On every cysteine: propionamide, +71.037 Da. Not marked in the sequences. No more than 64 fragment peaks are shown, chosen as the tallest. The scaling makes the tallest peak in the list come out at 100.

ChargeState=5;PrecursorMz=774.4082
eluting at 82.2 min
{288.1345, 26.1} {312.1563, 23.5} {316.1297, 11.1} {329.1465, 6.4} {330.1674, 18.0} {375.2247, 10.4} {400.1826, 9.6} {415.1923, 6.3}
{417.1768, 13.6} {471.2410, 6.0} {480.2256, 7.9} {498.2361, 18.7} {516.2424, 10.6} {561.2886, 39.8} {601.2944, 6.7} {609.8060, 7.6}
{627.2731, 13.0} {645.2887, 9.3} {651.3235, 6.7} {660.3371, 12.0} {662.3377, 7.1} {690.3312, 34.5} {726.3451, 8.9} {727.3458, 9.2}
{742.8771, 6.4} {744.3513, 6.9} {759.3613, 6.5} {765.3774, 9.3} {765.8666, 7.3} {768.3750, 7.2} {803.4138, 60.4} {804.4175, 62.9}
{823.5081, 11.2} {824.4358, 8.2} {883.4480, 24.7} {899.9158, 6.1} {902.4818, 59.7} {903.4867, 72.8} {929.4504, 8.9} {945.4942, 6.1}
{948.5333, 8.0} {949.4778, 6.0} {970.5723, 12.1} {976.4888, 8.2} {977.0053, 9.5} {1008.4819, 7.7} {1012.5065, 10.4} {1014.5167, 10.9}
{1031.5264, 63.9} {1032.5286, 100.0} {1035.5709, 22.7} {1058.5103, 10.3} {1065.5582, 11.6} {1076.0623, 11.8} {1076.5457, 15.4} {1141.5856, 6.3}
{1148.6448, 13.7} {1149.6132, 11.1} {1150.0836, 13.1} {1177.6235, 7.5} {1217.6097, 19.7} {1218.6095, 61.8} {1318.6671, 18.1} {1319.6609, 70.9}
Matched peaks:
| m/z | ion |
|---|---|
| 824.4358 | y7 |
| 1177.6235 | y10 |
| 883.4480 | y15++ |
| 976.4888 | y17++ |
| 651.3235 | y17+++ |
| 1076.0623 | y20++ |
| 823.5081 | b9 |
| 970.5723 | b10 |
| 1217.6097 | b25++ |
Proposed peptides: {"KIPAGAVSVFLGDTDVFGAASVPSM[+15.9949]KEPQKPEQPTPR": "60%"}

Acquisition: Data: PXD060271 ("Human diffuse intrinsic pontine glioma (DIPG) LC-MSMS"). Species of origin: Homo sapiens. Protease used: trypsin. Spectra were acquired by HCD fragmentation; the instrument was Q Exactive HF.